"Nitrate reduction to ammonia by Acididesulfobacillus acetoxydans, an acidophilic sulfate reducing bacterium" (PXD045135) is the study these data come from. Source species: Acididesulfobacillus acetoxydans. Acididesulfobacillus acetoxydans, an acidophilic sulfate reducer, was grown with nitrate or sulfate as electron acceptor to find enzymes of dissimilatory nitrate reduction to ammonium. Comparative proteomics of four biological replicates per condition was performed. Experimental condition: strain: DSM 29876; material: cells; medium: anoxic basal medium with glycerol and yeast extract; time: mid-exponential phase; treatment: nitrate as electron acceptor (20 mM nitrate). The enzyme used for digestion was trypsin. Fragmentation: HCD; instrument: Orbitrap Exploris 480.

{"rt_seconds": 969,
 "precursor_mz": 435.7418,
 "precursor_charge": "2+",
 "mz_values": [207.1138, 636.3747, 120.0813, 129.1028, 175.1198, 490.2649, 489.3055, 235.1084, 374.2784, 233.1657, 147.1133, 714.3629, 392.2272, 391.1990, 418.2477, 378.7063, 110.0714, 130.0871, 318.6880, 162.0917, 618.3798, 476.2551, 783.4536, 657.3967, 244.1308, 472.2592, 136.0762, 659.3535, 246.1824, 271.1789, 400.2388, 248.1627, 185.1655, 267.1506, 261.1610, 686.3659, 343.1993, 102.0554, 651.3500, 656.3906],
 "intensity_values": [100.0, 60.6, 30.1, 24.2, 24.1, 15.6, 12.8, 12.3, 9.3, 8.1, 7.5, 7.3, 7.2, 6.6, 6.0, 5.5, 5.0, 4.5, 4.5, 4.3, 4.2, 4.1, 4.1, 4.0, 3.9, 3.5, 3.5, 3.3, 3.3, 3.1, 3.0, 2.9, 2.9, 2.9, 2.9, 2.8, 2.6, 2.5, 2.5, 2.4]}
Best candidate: SFFDKVK
Confidence: 0.99
Theoretical neutral mass: 869.4647 Da
Precursor error: +5.0 ppm
From protein: Chaperone protein DnaJ (dnaJ, A0A8S0X2P3)
Location: 361-367
Taxon: Acididesulfobacillus acetoxydans
Measured neutral mass: 869.469 Da
Order not fixed by the main ion series: none
Assigned peaks: 147.1133 (y_1), 246.1824 (y_2), 374.2784 (y_3), 489.3055 (y_4), 636.3747 (y_5), 318.6880 (y_5²⁺), 392.2272 (y_6²⁺), 235.1084 (b_2), 129.1028 (y_1-H2O), 130.0871 (y_1-NH3), 207.1138 (a_2), 244.1308 (int(DK)), 343.1993 (int(DKV)), 391.1990 (int(FDK)), 490.2649 (int(FDKV)), 120.0813 (immonium F)